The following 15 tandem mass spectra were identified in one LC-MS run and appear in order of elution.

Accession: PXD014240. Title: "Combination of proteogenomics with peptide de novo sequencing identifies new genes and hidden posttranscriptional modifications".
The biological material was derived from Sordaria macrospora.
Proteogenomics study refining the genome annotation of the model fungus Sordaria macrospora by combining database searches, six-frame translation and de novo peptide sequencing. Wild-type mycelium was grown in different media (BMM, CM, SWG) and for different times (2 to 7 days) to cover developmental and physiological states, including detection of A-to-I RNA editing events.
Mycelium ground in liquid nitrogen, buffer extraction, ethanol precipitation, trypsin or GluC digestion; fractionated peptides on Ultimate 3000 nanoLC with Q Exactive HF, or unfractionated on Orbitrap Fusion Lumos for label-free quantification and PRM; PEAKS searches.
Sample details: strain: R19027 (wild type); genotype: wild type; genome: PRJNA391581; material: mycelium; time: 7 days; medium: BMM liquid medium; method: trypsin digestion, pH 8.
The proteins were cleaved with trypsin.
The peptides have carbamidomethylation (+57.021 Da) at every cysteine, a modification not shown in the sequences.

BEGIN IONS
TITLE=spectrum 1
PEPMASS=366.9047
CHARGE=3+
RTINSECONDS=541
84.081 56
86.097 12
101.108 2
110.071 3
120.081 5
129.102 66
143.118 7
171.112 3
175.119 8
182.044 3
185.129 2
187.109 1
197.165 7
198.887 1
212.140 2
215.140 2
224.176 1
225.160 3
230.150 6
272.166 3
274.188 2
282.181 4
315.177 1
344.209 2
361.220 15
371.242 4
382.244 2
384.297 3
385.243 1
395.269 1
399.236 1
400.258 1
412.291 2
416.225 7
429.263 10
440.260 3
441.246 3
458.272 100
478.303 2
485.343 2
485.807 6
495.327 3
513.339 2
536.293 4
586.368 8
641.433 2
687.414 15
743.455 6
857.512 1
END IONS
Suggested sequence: KLGITKPSVR (high)
Chemical formula: C49H91N15O13; Matched intensity: 71%; Bonds covered: 8 of 9; Protein match: 3'(2'),5'-bisphosphate nucleotidase (SMACR_00652, A0A8S8ZY43)
Marked peaks: 84.081: immonium K-NH3 | 86.097: immonium L/I | 101.108: a1 | 143.118: int(LG-CO) | 171.112: int(LG) | 175.119: y1 | 187.109: int(SV) | 212.140: int(TK-H2O) | 215.140: int(IT) | 224.176: b2-H2O | 225.160: b2-NH3 | 230.150: int(TK) | 274.188: y2 | 282.181: b3-NH3 | 344.209: y6++ | 361.220: y3 | 384.297: a4 | 385.243: int(LGIT) | 395.269: b4-NH3 | 400.258: int(GITK) | 412.291: b4 | 429.263: y8++ | 440.260: y4-H2O | 441.246: y4-NH3 | 458.272: y4 | 485.343: a5 | 485.807: y9++ | 495.327: b5-H2O | 513.339: b5 | 586.368: y5 | 641.433: b6 | 687.414: y6 | 857.512: y8

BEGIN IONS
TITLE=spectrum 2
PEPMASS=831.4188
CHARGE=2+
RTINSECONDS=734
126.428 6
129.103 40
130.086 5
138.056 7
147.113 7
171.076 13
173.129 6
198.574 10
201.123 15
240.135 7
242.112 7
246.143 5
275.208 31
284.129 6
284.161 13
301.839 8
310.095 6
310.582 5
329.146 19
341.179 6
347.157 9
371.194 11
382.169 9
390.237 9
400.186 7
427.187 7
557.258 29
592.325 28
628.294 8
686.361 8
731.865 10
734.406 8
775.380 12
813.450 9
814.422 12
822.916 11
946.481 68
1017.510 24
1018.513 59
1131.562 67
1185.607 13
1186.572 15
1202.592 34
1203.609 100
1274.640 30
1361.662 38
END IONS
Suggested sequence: LSTSAANADPAATTDKK (high)
Chemical formula: C68H116N20O28; Matched intensity: 53%; Bonds covered: 10 of 16; Protein match: Uncharacterized protein (SMACR_01839, A0A8S9A0M4)
Marked peaks: 129.103: y1-H2O | 130.086: y1-NH3 | 147.113: y1 | 173.129: a2 | 201.123: b2 | 240.135: int(PAA) | 275.208: y2 | 284.161: b3-H2O | 341.179: int(PAAT) | 347.157: int(STSA) | 371.194: b4-H2O | 390.237: y3 | 557.258: int(PAATTD) | 592.325: y5 | 628.294: b7-NH3 | 734.406: y7 | 813.450: y8-H2O | 814.422: y8-NH3 | 822.916: precursor-NH3++ | 946.481: y9 | 1017.510: y10 | 1131.562: y11 | 1202.592: y12

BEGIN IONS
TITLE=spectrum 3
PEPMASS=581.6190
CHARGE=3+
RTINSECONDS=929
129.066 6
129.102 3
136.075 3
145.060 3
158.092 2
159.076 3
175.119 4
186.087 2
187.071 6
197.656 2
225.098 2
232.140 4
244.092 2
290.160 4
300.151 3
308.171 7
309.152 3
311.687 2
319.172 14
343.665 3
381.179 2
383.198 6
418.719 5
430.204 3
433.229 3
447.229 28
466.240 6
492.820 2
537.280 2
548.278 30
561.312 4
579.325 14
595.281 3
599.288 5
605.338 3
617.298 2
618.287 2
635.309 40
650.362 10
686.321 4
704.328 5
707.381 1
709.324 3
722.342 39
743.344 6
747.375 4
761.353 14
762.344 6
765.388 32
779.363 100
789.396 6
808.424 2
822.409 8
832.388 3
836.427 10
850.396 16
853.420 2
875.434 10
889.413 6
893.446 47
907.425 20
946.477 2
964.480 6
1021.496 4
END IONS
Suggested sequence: GLHSALADAGAGSSTQSGR (high)
Chemical formula: C69H115N25O28; Matched intensity: 88%; Bonds covered: 15 of 18; Protein match: SIP5 protein (SMACR_03305, A0A8S9A3K6)
Marked peaks: 129.066: int(AG) | 145.060: int(GS) | 158.092: y1-NH3 | 159.076: int(SA) | 175.119: y1 | 186.087: int(GAG) | 187.071: int(AD) | 225.098: int(HS) | 232.140: y2 | 244.092: int(DAG) | 290.160: b3-H2O | 308.171: b3 | 309.152: y6-H2O++ | 319.172: y3 | 381.179: y8-H2O++ | 383.198: b8++ | 418.719: b9++ | 430.204: y4-NH3 | 447.229: y4 | 466.240: b5 | 548.278: y5 | 561.312: b6-H2O | 579.325: b6 | 617.298: y6-H2O | 618.287: y6-NH3 | 635.309: y6 | 650.362: b7 | 704.328: y7-H2O | 722.342: y7 | 747.375: b8-H2O | 761.353: y8-H2O | 765.388: b8 | 779.363: y8 | 832.388: y9-H2O | 836.427: b9 | 850.396: y9 | 875.434: b10-H2O | 889.413: y10-H2O | 893.446: b10 | 907.425: y10 | 946.477: b11-H2O | 964.480: b11 | 1021.496: b12

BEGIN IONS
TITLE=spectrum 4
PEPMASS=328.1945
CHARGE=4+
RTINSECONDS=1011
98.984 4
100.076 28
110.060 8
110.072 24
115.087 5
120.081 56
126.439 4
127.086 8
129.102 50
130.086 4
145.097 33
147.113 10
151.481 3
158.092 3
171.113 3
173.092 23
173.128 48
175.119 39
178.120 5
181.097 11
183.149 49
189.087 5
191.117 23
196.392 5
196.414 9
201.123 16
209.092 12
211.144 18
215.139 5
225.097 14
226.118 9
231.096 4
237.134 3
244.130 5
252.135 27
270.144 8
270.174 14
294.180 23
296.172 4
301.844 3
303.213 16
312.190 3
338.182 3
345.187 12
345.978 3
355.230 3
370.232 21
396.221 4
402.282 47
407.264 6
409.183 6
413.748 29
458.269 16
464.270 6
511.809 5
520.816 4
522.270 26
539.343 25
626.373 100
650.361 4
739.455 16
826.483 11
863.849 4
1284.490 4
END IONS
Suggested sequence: ATPLTSLSHVKR (high)
Chemical formula: C57H100N18O17; Matched intensity: 64%; Bonds covered: 10 of 11; Protein match: prephenate dehydratase (SMACR_12089, A0A8S8ZTI3)
Marked peaks: 110.072: immonium H | 145.097: a2 | 158.092: y1-NH3 | 173.092: b2 | 173.128: int(SL-CO) | 175.119: y1 | 183.149: int(PL-CO) | 189.087: int(TS) | 201.123: int(SL) | 211.144: int(PL) | 215.139: int(LT) | 225.097: int(SH) | 237.134: int(HV) | 252.135: b3-H2O | 270.144: b3 | 270.174: y4++ | 294.180: int(TPL-H2O) | 303.213: y2 | 312.190: int(TPL) | 338.182: int(LSH) | 370.232: y6++ | 402.282: y3 | 413.748: y7++ | 464.270: y8++ | 511.809: y9-H2O++ | 520.816: y9++ | 539.343: y4 | 626.373: y5 | 739.455: y6 | 826.483: y7

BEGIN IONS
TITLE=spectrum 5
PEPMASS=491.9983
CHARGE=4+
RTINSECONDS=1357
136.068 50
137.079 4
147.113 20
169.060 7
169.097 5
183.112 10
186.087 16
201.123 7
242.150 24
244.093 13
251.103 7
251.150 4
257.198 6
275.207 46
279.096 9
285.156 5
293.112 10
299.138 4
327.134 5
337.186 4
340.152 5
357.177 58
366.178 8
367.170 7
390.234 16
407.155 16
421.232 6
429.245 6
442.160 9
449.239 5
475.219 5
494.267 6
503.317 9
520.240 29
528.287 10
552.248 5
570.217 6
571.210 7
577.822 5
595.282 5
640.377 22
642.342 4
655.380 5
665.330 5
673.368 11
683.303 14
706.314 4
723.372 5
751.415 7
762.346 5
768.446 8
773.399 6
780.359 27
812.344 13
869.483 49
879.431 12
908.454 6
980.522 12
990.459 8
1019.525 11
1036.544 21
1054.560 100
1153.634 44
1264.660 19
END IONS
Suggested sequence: IQDYYEVGQTQHIDKK (high)
Chemical formula: C87H133N23O29; Matched intensity: 71%; Bonds covered: 12 of 15; Protein match: Phosphatidylinositol-specific phospholipase C X domain-containing protein (SMACR_04631, A0A8S8ZZ42)
Marked peaks: 147.113: y1 | 186.087: int(GQ) | 242.150: b2 | 244.093: int(QD) | 251.103: int(DY-CO) | 251.150: int(HI) | 257.198: y2-H2O | 275.207: y2 | 279.096: int(DY) | 285.156: int(VGQ) | 293.112: int(YE) | 299.138: int(YY-CO) | 327.134: int(YY) | 340.152: b3-NH3 | 357.177: b3 | 366.178: int(HID) | 367.170: int(TQH) | 390.234: y3 | 407.155: int(QDY) | 442.160: int(DYY) | 503.317: y4 | 520.240: b4 | 570.217: int(QDYY) | 640.377: y5 | 683.303: b5 | 723.372: y12++ | 751.415: y6-NH3 | 812.344: b6 | 869.483: y7 | 980.522: y8-NH3 | 1036.544: y9-H2O | 1054.560: y9 | 1153.634: y10 | 1264.660: y11-H2O

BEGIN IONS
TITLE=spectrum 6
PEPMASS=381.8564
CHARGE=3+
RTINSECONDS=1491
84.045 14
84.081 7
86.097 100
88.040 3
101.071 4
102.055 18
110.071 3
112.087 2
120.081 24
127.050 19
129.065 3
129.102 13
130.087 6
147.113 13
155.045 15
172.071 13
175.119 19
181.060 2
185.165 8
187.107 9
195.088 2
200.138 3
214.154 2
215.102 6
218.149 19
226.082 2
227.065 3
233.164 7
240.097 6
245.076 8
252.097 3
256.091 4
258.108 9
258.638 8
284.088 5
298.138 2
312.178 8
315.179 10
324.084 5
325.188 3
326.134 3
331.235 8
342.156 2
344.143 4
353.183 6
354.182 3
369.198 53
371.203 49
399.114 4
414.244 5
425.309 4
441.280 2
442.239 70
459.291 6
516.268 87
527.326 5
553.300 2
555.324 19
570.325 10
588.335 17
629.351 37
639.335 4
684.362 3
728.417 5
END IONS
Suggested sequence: GNEDVLFGHR (high)
Chemical formula: C49H74N16O16; Matched intensity: 57%; Bonds covered: 7 of 9; Protein match: Phosphoserine phosphatase (SMACR_04686, A0A8S8ZTF5)
Marked peaks: 84.045: immonium E-H2O | 86.097: immonium L/I | 88.040: immonium D | 102.055: immonium E | 110.071: immonium H | 112.087: immonium R-NH3 | 120.081: immonium F | 155.045: b2-NH3 | 172.071: b2 | 175.119: y1 | 187.107: int(DV-CO) | 195.088: int(GH) | 215.102: int(DV) | 227.065: int(ED-H2O) | 245.076: int(ED) | 258.638: y4++ | 284.088: b3-NH3 | 312.178: y2 | 315.179: y5++ | 326.134: int(EDV-H2O) | 342.156: int(FGH) | 344.143: int(EDV) | 369.198: y3 | 399.114: b4-NH3 | 516.268: y4 | 629.351: y5 | 728.417: y6
Likely also present: RVDALEQIAK, 3+, precursor 381.56. Ions: 147.113: y1 | 218.149: y2 | 331.235: y3 | 371.203: b3 | 442.239: b4 | 459.291: y4 | 555.324: b5 | 588.335: y5 | 684.362: b6

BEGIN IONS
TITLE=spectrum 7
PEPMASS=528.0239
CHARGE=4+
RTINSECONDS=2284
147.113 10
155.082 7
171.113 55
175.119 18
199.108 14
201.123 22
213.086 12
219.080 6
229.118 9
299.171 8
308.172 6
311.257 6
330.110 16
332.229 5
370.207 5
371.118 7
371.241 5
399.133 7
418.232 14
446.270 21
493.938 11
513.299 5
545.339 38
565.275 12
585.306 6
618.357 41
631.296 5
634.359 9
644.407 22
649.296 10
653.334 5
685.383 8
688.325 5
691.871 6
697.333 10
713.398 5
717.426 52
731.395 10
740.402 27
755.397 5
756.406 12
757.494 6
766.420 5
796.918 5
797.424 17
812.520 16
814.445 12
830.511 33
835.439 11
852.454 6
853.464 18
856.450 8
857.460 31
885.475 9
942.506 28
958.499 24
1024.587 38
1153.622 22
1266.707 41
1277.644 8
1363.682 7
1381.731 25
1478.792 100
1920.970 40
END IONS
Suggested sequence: AVQAM[Oxidation]NPDLEGHIVSLKDR (high)
Chemical formula: C89H149N27O30S; Matched intensity: 53%; Bonds covered: 13 of 18; Protein match: Ubiquitin-activating enzyme E1 1 (SMACR_01774, A0A8S9A3E3)
Marked peaks: 171.113: b2 | 175.119: y1 | 201.123: int(SL) | 213.086: int(PD) | 219.080: int(AM[Oxidation]) | 229.118: int(DL) | 299.171: b3 | 308.172: int(GHI) | 370.207: b4 | 618.357: y5 | 631.296: b6 | 649.296: int(PDLEGH) | 688.325: b13-NH3++ | 717.426: y6 | 731.395: y13-NH3++ | 796.918: y14++ | 830.511: y7 | 1024.587: y9 | 1153.622: y10 | 1266.707: y11 | 1381.731: y12 | 1478.792: y13 | 1920.970: y17-H2O

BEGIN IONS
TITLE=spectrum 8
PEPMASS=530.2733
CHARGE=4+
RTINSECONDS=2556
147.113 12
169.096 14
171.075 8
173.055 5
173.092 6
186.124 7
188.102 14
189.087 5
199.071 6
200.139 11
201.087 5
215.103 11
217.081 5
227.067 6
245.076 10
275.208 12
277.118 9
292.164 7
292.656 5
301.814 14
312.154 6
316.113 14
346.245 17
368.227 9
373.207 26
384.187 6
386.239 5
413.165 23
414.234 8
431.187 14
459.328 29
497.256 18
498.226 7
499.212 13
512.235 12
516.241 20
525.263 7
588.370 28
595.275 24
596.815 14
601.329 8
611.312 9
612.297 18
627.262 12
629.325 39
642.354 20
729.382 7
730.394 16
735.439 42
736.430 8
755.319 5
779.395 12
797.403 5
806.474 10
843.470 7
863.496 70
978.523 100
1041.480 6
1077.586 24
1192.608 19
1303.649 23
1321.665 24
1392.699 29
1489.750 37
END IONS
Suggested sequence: NTGKDIPAEDVDGAFELAKK (high)
Chemical formula: C92H148N24O33; Matched intensity: 80%; Bonds covered: 15 of 19; Protein match: Fe2OG dioxygenase domain-containing protein (SMACR_04050, A0A8S8ZRS4)
Marked peaks: 147.113: y1 | 169.096: int(PA) | 173.055: int(DG) | 173.092: int(AE-CO) | 186.124: int(GK) | 188.102: a2 | 199.071: b2-NH3 | 200.139: int(AK) | 201.087: int(AE) | 215.103: int(DV) | 217.081: int(ED-CO) | 227.067: int(ED-H2O) | 245.076: int(ED) | 275.208: y2 | 277.118: int(FE) | 316.113: int(AED) | 346.245: y3 | 368.227: y6++ | 384.187: b4-NH3 | 413.165: int(PAED) | 414.234: int(GKDI) | 459.328: y4 | 497.256: y14+++ | 498.226: b5-H2O | 499.212: b5-NH3 | 512.235: b10-H2O++ | 516.241: b5 | 588.370: y5 | 596.815: y11++ | 601.329: a6 | 611.312: b6-H2O | 612.297: b6-NH3 | 627.262: int(PAEDVD) | 629.325: b6 | 735.439: y6 | 806.474: y7 | 863.496: y8 | 978.523: y9 | 1041.480: b10 | 1077.586: y10 | 1192.608: y11 | 1303.649: y12-H2O | 1321.665: y12 | 1392.699: y13 | 1489.750: y14

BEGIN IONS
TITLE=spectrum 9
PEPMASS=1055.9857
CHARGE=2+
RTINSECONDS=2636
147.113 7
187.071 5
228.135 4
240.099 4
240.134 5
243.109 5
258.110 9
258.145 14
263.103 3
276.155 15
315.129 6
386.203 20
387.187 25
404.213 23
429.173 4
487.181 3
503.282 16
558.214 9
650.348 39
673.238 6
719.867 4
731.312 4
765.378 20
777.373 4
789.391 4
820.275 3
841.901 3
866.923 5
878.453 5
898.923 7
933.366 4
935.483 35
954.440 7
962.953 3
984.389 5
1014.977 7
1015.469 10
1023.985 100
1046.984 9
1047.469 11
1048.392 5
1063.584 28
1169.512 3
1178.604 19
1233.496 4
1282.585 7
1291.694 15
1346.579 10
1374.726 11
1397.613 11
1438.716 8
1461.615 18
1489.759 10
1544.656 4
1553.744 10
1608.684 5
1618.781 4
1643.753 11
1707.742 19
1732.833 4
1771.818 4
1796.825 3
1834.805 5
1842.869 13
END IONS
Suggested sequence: GEQNEDM[Oxidation]LDKGIDFVQEK (high)
Chemical formula: C88H139N23O35S; Matched intensity: 93%; Bonds covered: 16 of 17; Protein match: Uncharacterized protein (SMACR_00823, A0A8S9A2A6)
Marked peaks: 147.113: y1 | 187.071: b2 | 228.135: int(VQ) | 240.099: int(EQ-H2O) | 243.109: int(QN) | 258.110: int(EQ) | 258.145: y2-H2O | 263.103: int(DF) | 276.155: y2 | 315.129: b3 | 386.203: y3-H2O | 387.187: y3-NH3 | 404.213: y3 | 429.173: b4 | 487.181: int(QNED) | 503.282: y4 | 558.214: b5 | 650.348: y5 | 673.238: b6 | 719.867: y12++ | 731.312: b13++ | 765.378: y6 | 777.373: y13++ | 820.275: b7 | 841.901: y14++ | 866.923: y15-CH4SO++ | 878.453: y7 | 898.923: y15++ | 933.366: b8 | 935.483: y8 | 954.440: y16-NH3++ | 962.953: y16++ | 984.389: b9-CH4SO | 1023.985: precursor-CH4SO++ | 1046.984: precursor-H2O++ | 1047.469: precursor-NH3++ | 1048.392: b9 | 1063.584: y9 | 1169.512: b11-CH4SO | 1178.604: y10 | 1233.496: b11 | 1282.585: b12-CH4SO | 1291.694: y11 | 1346.579: b12 | 1374.726: y12-CH4SO | 1397.613: b13-CH4SO | 1438.716: y12 | 1461.615: b13 | 1489.759: y13-CH4SO | 1553.744: y13 | 1608.684: b14 | 1643.753: b15-CH4SO | 1707.742: b15 | 1732.833: y15-CH4SO | 1771.818: b16-CH4SO | 1796.825: y15

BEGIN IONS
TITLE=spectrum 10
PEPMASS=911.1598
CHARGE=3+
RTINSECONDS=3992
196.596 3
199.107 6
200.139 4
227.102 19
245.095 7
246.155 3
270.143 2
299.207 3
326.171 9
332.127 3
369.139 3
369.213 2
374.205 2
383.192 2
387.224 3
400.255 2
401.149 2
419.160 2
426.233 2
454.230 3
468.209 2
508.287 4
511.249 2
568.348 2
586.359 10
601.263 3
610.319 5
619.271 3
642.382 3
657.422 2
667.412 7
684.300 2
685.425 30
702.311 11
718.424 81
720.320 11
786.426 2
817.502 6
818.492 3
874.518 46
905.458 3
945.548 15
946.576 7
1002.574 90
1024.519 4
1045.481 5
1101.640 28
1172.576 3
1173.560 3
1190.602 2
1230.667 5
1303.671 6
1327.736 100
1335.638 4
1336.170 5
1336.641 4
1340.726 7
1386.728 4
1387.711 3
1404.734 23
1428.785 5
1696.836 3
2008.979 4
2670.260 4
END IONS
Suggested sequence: AKVTSVVPM[Oxidation]SSSLTPEVGAGVPIYVAR (high)
Chemical formula: C121H203N31O38S; Matched intensity: 83%; Bonds covered: 17 of 26; Protein match: Polyketide synthase protein (SMACR_07685, A0A8S8ZY07)
Marked peaks: 199.107: int(TP) | 200.139: b2 | 227.102: int(PE) | 245.095: int(PM[Oxidation]) | 246.155: y2 | 299.207: b3 | 326.171: int(PEV) | 332.127: int(PM[Oxidation]S) | 374.205: int(PIY) | 383.192: int(PEVG) | 387.224: int(VTSV) | 400.255: b4 | 419.160: int(PM[Oxidation]SS) | 454.230: int(PEVGA) | 508.287: y4 | 511.249: int(PEVGAG) | 568.348: b6-H2O | 586.359: b6 | 667.412: b7-H2O | 685.425: b7 | 718.424: y6 | 817.502: y7 | 874.518: y8 | 945.548: y9 | 1002.574: y10 | 1101.640: y11 | 1173.560: b12-NH3 | 1190.602: b12 | 1230.667: y12 | 1303.671: b13 | 1327.736: y13 | 1386.728: b14-H2O | 1387.711: b14-NH3 | 1404.734: b14 | 1428.785: y14

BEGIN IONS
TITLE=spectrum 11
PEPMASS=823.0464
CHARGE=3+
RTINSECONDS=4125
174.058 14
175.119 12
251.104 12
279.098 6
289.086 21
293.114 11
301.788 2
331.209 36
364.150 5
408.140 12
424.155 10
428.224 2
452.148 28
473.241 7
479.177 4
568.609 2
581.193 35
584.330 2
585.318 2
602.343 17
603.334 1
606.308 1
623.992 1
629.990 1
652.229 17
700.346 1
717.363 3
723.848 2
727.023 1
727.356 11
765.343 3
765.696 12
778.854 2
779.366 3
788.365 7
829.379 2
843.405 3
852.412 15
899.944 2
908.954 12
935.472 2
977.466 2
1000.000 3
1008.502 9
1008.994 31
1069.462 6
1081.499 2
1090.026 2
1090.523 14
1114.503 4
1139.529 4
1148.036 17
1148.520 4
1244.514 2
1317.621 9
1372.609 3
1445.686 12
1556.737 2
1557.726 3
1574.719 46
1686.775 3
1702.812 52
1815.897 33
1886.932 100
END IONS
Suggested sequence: [Acetyl]-MDYEALKEQWGEVEDRDGVR (high)
Chemical formula: C105H159N29O38S; Matched intensity: 76%; Bonds covered: 14 of 19; Protein match: Protein transport protein SEC23 (SMACR_04008, A0A8S8ZPE0)
Marked peaks: 174.058: b1 | 175.119: y1 | 251.104: int(DY-CO) | 279.098: int(DY) | 289.086: b2 | 293.114: int(YE) | 331.209: y3 | 364.150: int(YEA) | 408.140: int(DYE) | 424.155: a3 | 428.224: y4-H2O | 452.148: b3 | 473.241: y8++ | 479.177: int(DYEA) | 581.193: b4 | 584.330: y5-H2O | 602.343: y5 | 652.229: b5 | 717.363: y6 | 727.023: y18+++ | 778.854: y13-H2O++ | 829.379: y7-NH3 | 843.405: y14-NH3++ | 899.944: y15-NH3++ | 1008.502: y17++ | 1090.026: y18++ | 1114.503: y10-NH3 | 1317.621: y11 | 1445.686: y12 | 1574.719: y13 | 1702.812: y14 | 1815.897: y15 | 1886.932: y16

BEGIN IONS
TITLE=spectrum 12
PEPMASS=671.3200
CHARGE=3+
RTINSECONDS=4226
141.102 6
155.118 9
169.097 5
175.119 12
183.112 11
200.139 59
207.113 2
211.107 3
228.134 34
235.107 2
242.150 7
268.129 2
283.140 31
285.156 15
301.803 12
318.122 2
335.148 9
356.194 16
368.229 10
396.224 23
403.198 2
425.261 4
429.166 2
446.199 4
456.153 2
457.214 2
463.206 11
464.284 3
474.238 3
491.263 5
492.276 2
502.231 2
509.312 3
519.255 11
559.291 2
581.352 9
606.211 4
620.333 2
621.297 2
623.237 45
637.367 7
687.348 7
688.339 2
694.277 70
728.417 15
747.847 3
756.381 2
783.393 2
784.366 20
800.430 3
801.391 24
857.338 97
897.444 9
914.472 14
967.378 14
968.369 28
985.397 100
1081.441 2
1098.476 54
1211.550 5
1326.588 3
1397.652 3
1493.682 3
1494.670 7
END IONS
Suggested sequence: NLGAYPANILQYACQCR (high)
Chemical formula: C86H134N26O26S2; Matched intensity: 85%; Bonds covered: 14 of 16; Protein match: Uncharacterized protein (SMACR_09298, A0A8S9A4K7)
Marked peaks: 141.102: int(PA-CO) | 169.097: int(PA) | 175.119: y1 | 200.139: a2 | 207.113: int(AY-CO) | 211.107: b2-NH3 | 228.134: b2 | 235.107: int(AY) | 242.150: int(LQ) | 268.129: b3-NH3 | 283.140: int(PAN) | 285.156: b3 | 318.122: y2-NH3 | 335.148: y2 | 356.194: b4 | 396.224: int(PANI) | 403.198: int(AYPA) | 429.166: y6++ | 463.206: y3 | 491.263: a5 | 502.231: b5-NH3 | 519.255: b5 | 606.211: y4-NH3 | 623.237: y4 | 637.367: int(PANILQ) | 687.348: b7 | 694.277: y5 | 784.366: b8-NH3 | 801.391: b8 | 857.338: y6 | 897.444: b9-NH3 | 914.472: b9 | 968.369: y7-NH3 | 985.397: y7 | 1081.441: y8-NH3 | 1098.476: y8 | 1211.550: y9 | 1493.682: y12

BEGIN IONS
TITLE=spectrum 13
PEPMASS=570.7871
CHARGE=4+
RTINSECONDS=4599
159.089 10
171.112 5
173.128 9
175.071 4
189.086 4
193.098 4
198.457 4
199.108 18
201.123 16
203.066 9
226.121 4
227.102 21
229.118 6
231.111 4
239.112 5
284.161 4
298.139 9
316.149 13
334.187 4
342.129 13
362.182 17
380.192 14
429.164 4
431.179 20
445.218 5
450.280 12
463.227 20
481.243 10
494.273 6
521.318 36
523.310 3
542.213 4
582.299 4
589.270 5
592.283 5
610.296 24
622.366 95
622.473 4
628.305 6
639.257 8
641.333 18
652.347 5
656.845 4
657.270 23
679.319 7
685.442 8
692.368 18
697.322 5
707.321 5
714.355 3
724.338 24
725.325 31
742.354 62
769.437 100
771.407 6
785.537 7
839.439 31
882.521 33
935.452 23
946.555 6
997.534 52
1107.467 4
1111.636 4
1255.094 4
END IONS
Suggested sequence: ELHTFNPEDSLDIFTAFRK (high)
Chemical formula: C104H154N26O32; Matched intensity: 75%; Bonds covered: 11 of 18; Protein match: NB-ARC domain-containing protein (SMACR_07009, A0A8S8ZT24)
Marked peaks: 173.128: int(SL-CO) | 175.071: int(DS-CO) | 199.108: int(PE-CO) | 201.123: int(SL) | 203.066: int(DS) | 227.102: int(PE) | 229.118: int(LD) | 239.112: int(HT) | 298.139: int(DSL-H2O) | 316.149: int(DSL) | 342.129: int(PED) | 362.182: b3-H2O | 380.192: b3 | 429.164: int(PEDS) | 431.179: int(DSLD) | 450.280: y3 | 463.227: b4-H2O | 481.243: b4 | 521.318: y4 | 610.296: b5-H2O | 622.366: y5 | 628.305: b5 | 656.845: y11++ | 657.270: int(PEDSLD) | 714.355: a6 | 724.338: b6-H2O | 725.325: b6-NH3 | 742.354: b6 | 769.437: y6 | 882.521: y7 | 997.534: y8

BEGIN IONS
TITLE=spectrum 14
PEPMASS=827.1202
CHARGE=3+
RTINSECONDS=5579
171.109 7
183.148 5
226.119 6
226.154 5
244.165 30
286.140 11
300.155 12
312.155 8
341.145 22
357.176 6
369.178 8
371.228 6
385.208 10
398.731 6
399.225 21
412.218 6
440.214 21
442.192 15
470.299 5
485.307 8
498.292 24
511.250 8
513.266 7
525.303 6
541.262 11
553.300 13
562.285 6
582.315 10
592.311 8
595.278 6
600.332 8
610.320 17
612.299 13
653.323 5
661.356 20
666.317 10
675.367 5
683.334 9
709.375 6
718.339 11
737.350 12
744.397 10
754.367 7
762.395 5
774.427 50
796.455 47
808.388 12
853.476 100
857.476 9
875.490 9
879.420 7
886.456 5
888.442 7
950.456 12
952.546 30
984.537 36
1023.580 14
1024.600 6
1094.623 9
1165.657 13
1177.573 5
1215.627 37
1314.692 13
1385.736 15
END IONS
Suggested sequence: IGEVVYITPQDVAAAVGPVDAGIPK (high)
Chemical formula: C113H183N27O35; Matched intensity: 64%; Bonds covered: 15 of 24; Protein match: RNB domain-containing protein (SMACR_08489, A0A8S8ZVG7)
Marked peaks: 226.119: int(PQ) | 226.154: y2-H2O | 244.165: y2 | 286.140: int(GEV) | 300.155: b3 | 312.155: int(PVD) | 341.145: int(PQD) | 357.176: int(DVAA) | 369.178: int(GPVD) | 371.228: a4 | 385.208: int(GEVV) | 398.731: y8++ | 399.225: b4 | 440.214: int(PQDV) | 442.192: int(TPQD) | 470.299: a5 | 485.307: y5 | 498.292: b5 | 511.250: int(PQDVA) | 553.300: int(PVDAGI) | 600.332: y6 | 661.356: b6 | 796.455: y8 | 853.476: y9 | 857.476: b8-H2O | 875.490: b8 | 952.546: y10 | 1023.580: y11 | 1094.623: y12 | 1165.657: y13 | 1215.627: b11 | 1314.692: b12 | 1385.736: b13

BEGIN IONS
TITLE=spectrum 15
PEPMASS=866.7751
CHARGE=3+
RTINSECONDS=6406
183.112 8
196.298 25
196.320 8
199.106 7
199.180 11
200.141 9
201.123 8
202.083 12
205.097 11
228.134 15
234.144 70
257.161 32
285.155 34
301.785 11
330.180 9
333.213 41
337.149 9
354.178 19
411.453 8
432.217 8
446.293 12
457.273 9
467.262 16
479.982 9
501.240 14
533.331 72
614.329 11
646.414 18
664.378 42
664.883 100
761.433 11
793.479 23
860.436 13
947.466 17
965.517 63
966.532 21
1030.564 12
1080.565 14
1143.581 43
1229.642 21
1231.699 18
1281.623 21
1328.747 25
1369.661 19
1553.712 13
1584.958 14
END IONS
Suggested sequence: GGGLSLFGLNLGGSSSNDGDFISLVSK (fairly high)
Chemical formula: C113H180N30O40; Matched intensity: 51%; Bonds covered: 10 of 26; Protein match: Uncharacterized protein (SMACR_07220, A0A8S8ZTA7)
Marked peaks: 183.112: int(LS-H2O) | 200.141: int(LN-CO) | 201.123: int(LS) | 202.083: int(SN) | 205.097: int(FG) | 228.134: int(LN) | 234.144: y2 | 257.161: a4 | 285.155: b4 | 333.213: y3 | 354.178: b5-H2O | 446.293: y4 | 467.262: b6-H2O | 533.331: y5 | 614.329: b7-H2O | 646.414: y6 | 793.479: y7 | 965.517: y9 | 1080.565: y10 | 1281.623: y12